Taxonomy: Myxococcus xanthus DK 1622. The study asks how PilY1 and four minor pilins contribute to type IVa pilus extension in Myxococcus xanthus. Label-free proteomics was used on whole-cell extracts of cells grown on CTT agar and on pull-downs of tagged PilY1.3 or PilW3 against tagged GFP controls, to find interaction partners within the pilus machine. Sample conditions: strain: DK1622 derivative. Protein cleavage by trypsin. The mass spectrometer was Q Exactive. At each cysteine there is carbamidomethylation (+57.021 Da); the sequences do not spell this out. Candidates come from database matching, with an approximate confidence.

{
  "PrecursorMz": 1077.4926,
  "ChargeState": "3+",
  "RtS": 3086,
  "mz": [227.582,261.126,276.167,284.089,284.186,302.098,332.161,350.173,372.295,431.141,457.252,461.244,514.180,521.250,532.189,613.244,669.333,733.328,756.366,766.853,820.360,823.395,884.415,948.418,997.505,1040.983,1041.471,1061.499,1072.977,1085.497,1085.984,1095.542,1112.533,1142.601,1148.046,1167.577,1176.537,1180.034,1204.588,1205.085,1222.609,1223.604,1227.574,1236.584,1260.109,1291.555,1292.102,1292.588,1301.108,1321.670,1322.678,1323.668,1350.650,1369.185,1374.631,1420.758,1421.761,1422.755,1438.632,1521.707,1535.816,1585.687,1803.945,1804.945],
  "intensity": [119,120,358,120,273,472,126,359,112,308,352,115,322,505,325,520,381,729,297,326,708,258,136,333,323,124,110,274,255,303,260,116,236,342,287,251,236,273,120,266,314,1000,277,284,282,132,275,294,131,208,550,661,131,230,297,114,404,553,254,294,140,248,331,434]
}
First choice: DGEETVQLTIHGDHLFFDDLQSPDAQM[+15.9949]R (almost certain)
PTMs: oxidation on M27 | Monoisotopic mass: 3229.4622 Da | Matched intensity: 60% | Bonds covered: 17 of 27 | Source protein: Lipoprotein (MXAN_7333, Q1CVX7) | Species: Myxococcus xanthus | Precursor neutral mass: 3229.456 Da | Stretches of unproven order: D1-E3, V6-Q7, T9-I10, G12-H14, P23-D24, A25-R28
Annotated peaks:
y4++: 261.126
b3-H2O: 284.089
b3: 302.098
b4: 431.141
y4-CH4SO: 457.252
b5-H2O: 514.180
y4: 521.250
b5: 532.189
b6-H2O: 613.244
y6-CH4SO: 669.333
y6: 733.328
y7-CH4SO: 756.366
b14++: 766.853
y7: 820.360
b15++: 823.395
y8: 948.418
y9-CH4SO: 997.505
y18-CH4SO++: 1040.983
y9: 1061.499
y18++: 1072.977
b19++: 1085.497
y10-CH4SO: 1112.533
y20-CH4SO++: 1148.046
y10: 1176.537
y20++: 1180.034
y21-CH4SO++: 1204.588
y21-CH4SO++ M+1: 1205.085
b11: 1223.604
y21-H2O++: 1227.574
y21++: 1236.584
y11: 1291.555
y22-NH3++: 1292.102
y12-CH4SO: 1374.631
y12: 1438.632
y13: 1585.687